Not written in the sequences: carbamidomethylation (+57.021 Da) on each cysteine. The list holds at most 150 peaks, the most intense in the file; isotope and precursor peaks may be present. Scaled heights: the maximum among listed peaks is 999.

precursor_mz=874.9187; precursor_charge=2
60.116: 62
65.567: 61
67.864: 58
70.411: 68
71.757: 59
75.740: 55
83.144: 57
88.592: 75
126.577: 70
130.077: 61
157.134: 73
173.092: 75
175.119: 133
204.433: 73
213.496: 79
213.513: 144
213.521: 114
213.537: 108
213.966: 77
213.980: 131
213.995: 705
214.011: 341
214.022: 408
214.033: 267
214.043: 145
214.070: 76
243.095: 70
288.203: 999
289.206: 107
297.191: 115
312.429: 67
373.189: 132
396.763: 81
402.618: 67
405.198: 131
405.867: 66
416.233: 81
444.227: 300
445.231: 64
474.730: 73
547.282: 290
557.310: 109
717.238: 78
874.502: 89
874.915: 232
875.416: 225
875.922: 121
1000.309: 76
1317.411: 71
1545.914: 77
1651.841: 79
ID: ALGMAIYHTEDGSDLR (90%)
Molecular formula: C74H117N21O26S | Calculated monoisotopic mass: 1747.8199 Da | Backbone bonds with an ion: 6 of 15 | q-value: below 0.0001 | Organism: Cryptococcus neoformans | Observed mass: 1747.823 Da | Residues the ladder does not order: A1-M4, Y7-D11, G12-D14
Annotated peaks: y1 (175.12), y2 (288.20), y5 (547.28), b4 (373.19), b5 (444.23), b6 (557.31), a2 (157.13), a5 (416.23), precursor²⁺ (874.92), y2 13C (289.21), b5 13C (445.23), precursor²⁺ 13C (875.42), precursor²⁺ 13C2 (875.92)

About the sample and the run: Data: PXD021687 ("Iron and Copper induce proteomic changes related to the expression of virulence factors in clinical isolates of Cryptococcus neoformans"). Origin (species): Cryptococcus neoformans VNI. Experimental condition: strain: clinical isolate 2807 (VNI); material: cytoplasmic protein extract of yeast cells; medium: minimal medium. The proteins underwent trypsin digestion. Acquisition instrument: Q Exactive HF.